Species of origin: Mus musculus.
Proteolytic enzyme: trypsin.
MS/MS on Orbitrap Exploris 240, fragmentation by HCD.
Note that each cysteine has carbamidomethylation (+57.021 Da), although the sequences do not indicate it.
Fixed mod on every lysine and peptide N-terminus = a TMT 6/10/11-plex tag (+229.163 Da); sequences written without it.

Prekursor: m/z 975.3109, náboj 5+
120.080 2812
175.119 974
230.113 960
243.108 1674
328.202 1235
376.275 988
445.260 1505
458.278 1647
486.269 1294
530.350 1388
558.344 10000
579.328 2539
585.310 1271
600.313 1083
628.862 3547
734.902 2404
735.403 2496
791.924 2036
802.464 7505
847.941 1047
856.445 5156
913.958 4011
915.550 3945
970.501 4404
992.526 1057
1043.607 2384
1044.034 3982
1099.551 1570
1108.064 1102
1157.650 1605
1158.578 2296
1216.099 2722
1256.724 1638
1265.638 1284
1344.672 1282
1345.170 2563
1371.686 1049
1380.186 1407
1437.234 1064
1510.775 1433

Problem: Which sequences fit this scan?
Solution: TNIPFLQNVLNNQQFLAGTVDTQFIDENPELFQLRPAQNR
Posterior probability: 99%
Alternatives: none close

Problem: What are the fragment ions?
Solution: {"175.119": "y(1)", "585.310": "y(5)", "734.902": "y(12)(2+)", "791.924": "y(13)(2+)", "856.445": "y(14)(2+)", "913.958": "y(15)(2+)", "970.501": "y(16)(2+)", "1044.034": "y(17)(2+)", "1108.064": "y(18)(2+)", "1158.578": "y(19)(2+)", "1216.099": "y(20)(2+)", "1265.638": "y(21)(2+)", "1344.672": "y(23)(2+)", "1380.186": "y(24)(2+)", "445.260": "b(2)", "558.344": "b(3)", "802.464": "b(5)", "915.550": "b(6)", "1043.607": "b(7)", "1157.650": "b(8)", "1256.724": "b(9)", "1099.551": "y(18)-17(2+)", "1371.686": "y(24)-17(2+)", "530.350": "a(3)", "230.113": "internal TQ", "243.108": "internal QN", "486.269": "internal PFLQ", "600.313": "internal PFLQN", "120.080": "imm(F)", "735.403": "y(12)(2+) M+1", "1345.170": "y(23)(2+) M+1"}

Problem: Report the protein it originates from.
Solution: Pyruvate carboxylase, mitochondrial (Pc, Q05920), residues 457 to 496 (not unique: other genes encoding it, 1).

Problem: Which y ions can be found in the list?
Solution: y1, y5, y12, y13, y14, y15, y16, y17, y18, y19, y20, y21, y23 and y24.

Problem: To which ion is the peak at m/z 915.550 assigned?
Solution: Identity of m/z 915.550: b(6) - the first 6 residues (TNIPFL), charge 1+.